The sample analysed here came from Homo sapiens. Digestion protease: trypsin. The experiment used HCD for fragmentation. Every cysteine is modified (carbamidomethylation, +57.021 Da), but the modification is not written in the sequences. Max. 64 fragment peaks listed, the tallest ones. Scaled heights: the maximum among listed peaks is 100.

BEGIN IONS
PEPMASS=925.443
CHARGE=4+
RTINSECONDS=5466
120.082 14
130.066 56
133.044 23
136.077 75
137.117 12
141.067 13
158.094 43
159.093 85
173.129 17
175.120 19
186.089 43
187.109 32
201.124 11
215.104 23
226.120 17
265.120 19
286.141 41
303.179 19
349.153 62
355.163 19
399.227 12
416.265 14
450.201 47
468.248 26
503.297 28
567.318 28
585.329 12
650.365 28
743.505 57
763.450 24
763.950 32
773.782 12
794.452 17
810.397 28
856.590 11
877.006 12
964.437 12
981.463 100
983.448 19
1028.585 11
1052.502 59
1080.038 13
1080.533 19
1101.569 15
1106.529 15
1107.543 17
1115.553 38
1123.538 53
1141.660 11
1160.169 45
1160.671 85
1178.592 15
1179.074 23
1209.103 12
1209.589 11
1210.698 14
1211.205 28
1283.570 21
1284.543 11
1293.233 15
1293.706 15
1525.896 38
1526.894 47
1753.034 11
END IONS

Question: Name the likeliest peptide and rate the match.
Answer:
1) DVALSVLSKDLTDMDKNSPEAWCAAGNCFSLQR, confident

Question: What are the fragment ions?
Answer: 120.082 [immonium F], 133.044 [immonium C(cam)], 158.094 [y1-NH3], 159.093 [immonium W], 173.129 [LS-CO internal], 175.120 [y1], 187.109 [a2], 201.124 [LS internal], 215.104 [b2], 286.141 [b3], 303.179 [y2], 399.227 [b4], 416.265 [y3], 468.248 [b5-H2O], 503.297 [y4], 567.318 [b6-H2O], 585.329 [b6], 650.365 [y5], 810.397 [y6], 964.437 [y8-NH3], 981.463 [y8], 1052.502 [y9], 1080.038 [b20++], 1080.533 [b20++ 13C], 1115.553 [b21++], 1123.538 [y10], 1141.660 [b11], 1283.570 [y11]

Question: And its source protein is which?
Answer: Cell division cycle protein 27 homolog (CDC27, P30260), residues 549 to 581.

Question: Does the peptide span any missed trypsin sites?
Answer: missed=2; after K9 and K16.